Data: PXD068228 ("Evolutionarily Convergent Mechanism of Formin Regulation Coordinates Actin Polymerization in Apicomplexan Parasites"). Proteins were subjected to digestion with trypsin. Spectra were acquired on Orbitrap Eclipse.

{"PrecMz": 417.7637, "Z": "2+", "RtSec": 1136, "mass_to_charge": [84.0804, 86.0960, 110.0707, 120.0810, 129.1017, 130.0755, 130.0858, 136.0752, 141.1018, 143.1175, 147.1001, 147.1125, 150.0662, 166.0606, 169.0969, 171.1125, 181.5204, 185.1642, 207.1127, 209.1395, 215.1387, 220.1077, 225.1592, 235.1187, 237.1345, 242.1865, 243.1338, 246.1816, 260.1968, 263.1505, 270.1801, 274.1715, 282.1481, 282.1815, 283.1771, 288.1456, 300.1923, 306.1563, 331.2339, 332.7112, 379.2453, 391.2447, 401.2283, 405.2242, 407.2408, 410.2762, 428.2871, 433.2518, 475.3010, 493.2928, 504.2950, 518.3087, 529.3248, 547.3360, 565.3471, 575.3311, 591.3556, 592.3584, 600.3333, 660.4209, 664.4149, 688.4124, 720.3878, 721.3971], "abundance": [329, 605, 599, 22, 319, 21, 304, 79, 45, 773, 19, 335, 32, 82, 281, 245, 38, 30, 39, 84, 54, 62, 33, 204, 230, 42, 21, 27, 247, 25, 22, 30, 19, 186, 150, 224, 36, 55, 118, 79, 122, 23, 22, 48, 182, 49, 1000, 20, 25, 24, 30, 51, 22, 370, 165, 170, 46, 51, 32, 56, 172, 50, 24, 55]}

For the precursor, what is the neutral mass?
That works out to 833.513 Da: (m/z − 1.00728) × 2.

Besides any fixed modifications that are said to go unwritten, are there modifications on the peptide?
Negative.

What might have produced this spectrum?
GLVHPALK, 99%

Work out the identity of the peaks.
y4 = 428.2871 | a2 = 143.1175 | immonium L/I = 86.0960 | immonium H = 110.0707 | a6 = 547.3360 | y1 = 147.1125 | immonium K-NH3 = 84.0804 | y1-H2O = 129.1017 | y1-NH3 = 130.0858 | int. PA = 169.0969 | y2 = 260.1968 | b2 = 171.1125 | int. VH = 237.1345 | int. HP = 235.1187 | int. PAL = 282.1815 | b4 = 407.2408 | y6 = 664.4149 | b6 = 575.3311 | y5 = 565.3471 | y5++ = 283.1771 | a4 = 379.2453 | y3 = 331.2339 | int. VH-CO = 209.1395 | y6++ = 332.7112 | a7 = 660.4209 | int. HPA = 306.1563 | b7 = 688.4124 | y4-H2O = 410.2762 | int. VHPA = 405.2242 | int. PA-CO = 141.1018 | a3 = 242.1865 | b5 = 504.2950 | b3 = 270.1801